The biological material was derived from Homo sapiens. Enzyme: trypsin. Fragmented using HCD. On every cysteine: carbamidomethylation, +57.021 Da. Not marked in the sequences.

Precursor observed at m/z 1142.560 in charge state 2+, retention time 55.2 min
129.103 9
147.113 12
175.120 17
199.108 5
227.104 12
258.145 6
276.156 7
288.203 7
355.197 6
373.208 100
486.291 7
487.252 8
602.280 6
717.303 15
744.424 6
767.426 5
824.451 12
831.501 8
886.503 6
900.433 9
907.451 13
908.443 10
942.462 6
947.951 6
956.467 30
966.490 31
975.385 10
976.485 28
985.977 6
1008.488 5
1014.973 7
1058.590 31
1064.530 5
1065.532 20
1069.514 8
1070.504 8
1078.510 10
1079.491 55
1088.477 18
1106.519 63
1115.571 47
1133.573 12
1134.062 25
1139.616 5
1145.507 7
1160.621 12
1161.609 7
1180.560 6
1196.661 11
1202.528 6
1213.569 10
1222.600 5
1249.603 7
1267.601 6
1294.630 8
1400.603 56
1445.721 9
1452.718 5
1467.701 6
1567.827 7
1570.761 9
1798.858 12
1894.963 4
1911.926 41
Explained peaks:
m/z 129.103: y1-H2O+
m/z 147.113: y1+
m/z 258.145: y2-H2O+
m/z 276.156: y2+
m/z 355.197: b3-NH3+
m/z 373.208: y3+
m/z 486.291: y4+
m/z 487.252: b4+
m/z 602.280: b5+
m/z 717.303: b6+
m/z 947.951: b17-NH3++
m/z 956.467: b17++
m/z 975.385: b8+
m/z 1069.514: b19++
m/z 1078.510: y19++
m/z 1088.477: b9+
m/z 1133.573: prec-H2O++
m/z 1134.062: prec-NH3++
m/z 1139.616: y10+
m/z 1145.507: b10+
m/z 1196.661: y11+
m/z 1202.528: b11+
m/z 1567.827: y14+
m/z 1798.858: b16+
m/z 1911.926: b17+
Likeliest peptide: KKDDDDEEIGGPKEELIPEK - very strong
PTMs: none; Formula: C97H158N24O39; Theoretical neutral mass: 2283.1118 Da; Cleavages seen: 12 of 19; Protein's organism: Homo sapiens